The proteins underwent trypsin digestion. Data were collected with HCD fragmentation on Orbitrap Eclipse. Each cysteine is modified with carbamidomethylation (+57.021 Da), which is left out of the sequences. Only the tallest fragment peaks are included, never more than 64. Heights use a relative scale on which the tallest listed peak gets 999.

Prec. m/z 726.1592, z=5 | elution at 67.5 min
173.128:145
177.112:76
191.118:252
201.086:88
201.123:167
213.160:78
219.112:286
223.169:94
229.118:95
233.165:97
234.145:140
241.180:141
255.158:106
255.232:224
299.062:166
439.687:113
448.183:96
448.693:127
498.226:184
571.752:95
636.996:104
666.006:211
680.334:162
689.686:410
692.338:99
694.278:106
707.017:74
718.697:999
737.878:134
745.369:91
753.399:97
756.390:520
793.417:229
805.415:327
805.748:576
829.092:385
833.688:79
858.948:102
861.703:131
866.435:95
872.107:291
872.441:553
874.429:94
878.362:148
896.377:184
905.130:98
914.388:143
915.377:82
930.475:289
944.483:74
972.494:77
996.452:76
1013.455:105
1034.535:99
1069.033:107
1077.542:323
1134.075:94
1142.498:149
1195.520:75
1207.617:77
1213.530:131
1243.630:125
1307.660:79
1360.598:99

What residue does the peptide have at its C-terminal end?
Lysine (K).

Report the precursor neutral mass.
Using (m/z − 1.00728) × 5, the mass is 3625.760 Da.

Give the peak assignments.
718.697 y21^3 | 805.748 y23^3 iso1 | 872.441 y25^3 iso1 | 756.390 y22^3 | 689.686 y20^3 | 829.092 y24^3 | 805.415 y23^3 | 1077.542 y21^2 | 872.107 y25^3 | 930.475 y8 | 219.112 b2 | 191.118 a2 | 793.417 y7 | 666.006 y19^3 | 896.377 b9-18 | 201.123 TV internal | 680.334 y6 | 1142.498 b11 | 173.128 TV-28 internal | 914.388 b9 | 234.145 y2 | 1213.530 b12 | 1069.033 y21-17^2 | 694.278 b7-18 | 1013.455 b10 | 636.996 y18^3 | 1360.598 b13 | 692.338 y13^2 | 905.130 y26^3 | 448.183 b5 | 229.118 VE internal | 1134.075 y22^2 | 201.086 EA internal | 1307.660 y25^2 | 972.494 y28^3 | 1207.617 y23^2 | 1195.520 b12-18

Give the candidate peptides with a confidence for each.
FAGGDYTTTVEAFISASGRAIQGATSHHLGQNFSK - 99%

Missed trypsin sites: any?
1, located after R19.

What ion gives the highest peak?
The identity of the m/z 718.697 peak is y21^3: the last 21 residues (SASGRAIQGATSHHLGQNFSK), charge 3+.

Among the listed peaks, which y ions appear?
y2, y6, y7, y8, y13, y18, y19, y20, y21, y22, y23, y24, y25, y26 and y28.

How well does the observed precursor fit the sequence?
Error +1.3 ppm vs. calculated m/z 726.1583.